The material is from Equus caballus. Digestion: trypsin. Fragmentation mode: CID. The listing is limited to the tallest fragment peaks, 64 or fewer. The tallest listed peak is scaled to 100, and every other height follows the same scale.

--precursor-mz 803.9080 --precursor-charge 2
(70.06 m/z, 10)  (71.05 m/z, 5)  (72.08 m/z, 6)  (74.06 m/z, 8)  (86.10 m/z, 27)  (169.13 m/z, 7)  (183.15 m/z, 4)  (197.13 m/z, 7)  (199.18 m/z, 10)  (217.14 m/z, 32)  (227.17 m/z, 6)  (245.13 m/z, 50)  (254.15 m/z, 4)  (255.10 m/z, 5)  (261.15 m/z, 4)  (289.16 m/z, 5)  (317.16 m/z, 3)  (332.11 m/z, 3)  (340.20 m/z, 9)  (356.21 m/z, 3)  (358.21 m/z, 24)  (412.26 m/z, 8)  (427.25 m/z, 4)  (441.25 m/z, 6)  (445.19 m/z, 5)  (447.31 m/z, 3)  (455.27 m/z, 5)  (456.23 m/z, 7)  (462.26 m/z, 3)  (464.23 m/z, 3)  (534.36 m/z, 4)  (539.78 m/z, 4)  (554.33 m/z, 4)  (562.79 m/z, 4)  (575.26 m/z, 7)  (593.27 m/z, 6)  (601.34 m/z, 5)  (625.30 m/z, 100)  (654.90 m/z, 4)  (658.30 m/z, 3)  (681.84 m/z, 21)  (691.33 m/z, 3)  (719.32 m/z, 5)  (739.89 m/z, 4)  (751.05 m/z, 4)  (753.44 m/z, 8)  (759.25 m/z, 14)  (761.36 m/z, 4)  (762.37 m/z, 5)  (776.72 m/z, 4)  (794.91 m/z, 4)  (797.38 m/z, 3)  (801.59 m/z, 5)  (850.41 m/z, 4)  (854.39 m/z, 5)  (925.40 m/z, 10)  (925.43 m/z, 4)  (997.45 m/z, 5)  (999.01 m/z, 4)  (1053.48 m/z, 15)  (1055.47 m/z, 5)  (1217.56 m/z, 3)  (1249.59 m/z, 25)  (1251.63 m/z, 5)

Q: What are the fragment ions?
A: 70.06 (immonium P), 72.08 (immonium V), 86.10 (immonium L/I), 169.13 (int PV-CO), 197.13 (int PV), 199.18 (int IL-CO), 217.14 (a2), 227.17 (int IL), 245.13 (b2), 254.15 (int PVG), 340.20 (b3-H2O), 358.21 (b3), 455.27 (b4), 554.33 (b5), 575.26 (y5-H2O), 593.27 (y5), 625.30 (y12^2), 681.84 (y13^2), 753.44 (b8), 794.91 (precursor-H2O^2), 854.39 (y7), 925.43 (y8), 1053.48 (y10), 1249.59 (y12)

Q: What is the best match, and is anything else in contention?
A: MILPVGAANFSEAMR (near certain)